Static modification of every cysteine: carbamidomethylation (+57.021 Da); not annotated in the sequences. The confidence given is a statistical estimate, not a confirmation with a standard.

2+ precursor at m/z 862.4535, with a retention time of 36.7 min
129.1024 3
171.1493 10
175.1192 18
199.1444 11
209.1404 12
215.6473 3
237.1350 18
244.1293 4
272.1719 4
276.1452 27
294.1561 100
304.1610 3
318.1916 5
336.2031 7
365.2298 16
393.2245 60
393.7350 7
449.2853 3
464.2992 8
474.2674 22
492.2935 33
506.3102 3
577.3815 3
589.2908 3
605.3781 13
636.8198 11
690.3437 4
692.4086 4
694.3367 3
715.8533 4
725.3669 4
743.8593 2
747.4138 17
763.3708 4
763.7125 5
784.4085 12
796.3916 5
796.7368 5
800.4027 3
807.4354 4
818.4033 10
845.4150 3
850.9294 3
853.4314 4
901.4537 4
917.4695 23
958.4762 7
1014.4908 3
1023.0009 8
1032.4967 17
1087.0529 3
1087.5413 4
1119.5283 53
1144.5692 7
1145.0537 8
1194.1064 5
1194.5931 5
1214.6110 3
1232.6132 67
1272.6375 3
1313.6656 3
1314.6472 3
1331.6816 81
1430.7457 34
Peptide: GVHVVLSDVQTDAVER
Conf.: 0.99
Alternatives: none close
Mods: none
Chemical formula: C73H122N22O26
From protein: Short chain dehydrogenase (FRAAL3052, Q0RLA9)
Location: 30-45
Protein's organism: Frankia alni
Neutral mass: 1722.892 Da
Stretches of unproven order: G1-V2, A13-V14
Peak assignments:
* 129.1024 = a(2)+
* 171.1493 = VV-CO internal
* 175.1192 = y(1)+
* 199.1444 = VV internal
* 209.1404 = VH-CO internal
* 237.1350 = VH internal
* 276.1452 = b(3)-H2O+
* 294.1561 = b(3)+
* 304.1610 = y(2)+
* 336.2031 = VHV internal
* 365.2298 = a(4)+
* 393.2245 = b(4)+
* 449.2853 = HVVL internal
* 464.2992 = a(5)+
* 474.2674 = y(4)+
* 492.2935 = b(5)+
* 577.3815 = a(6)+
* 589.2908 = y(5)+
* 605.3781 = b(6)+
* 690.3437 = y(6)+
* 692.4086 = b(7)+
* 784.4085 = y(14)++
* 807.4354 = b(8)+
* 818.4033 = y(7)+
* 917.4695 = y(8)+
* 1014.4908 = y(9)-H2O+
* 1032.4967 = y(9)+
* 1119.5283 = y(10)+
* 1214.6110 = y(11)-H2O+
* 1232.6132 = y(11)+
* 1313.6656 = y(12)-H2O+
* 1314.6472 = y(12)-NH3+
* 1331.6816 = y(12)+
* 1430.7457 = y(13)+

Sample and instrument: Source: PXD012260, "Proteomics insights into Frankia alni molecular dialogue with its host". In terms of species, the sample is from Frankia alni ACN14a. Proteins briefly run into SDS-PAGE, excised as a single band, trypsin-digested; peptides analysed by nanoLC-MS/MS on a Q Exactive HF. Proteins were subjected to digestion with trypsin.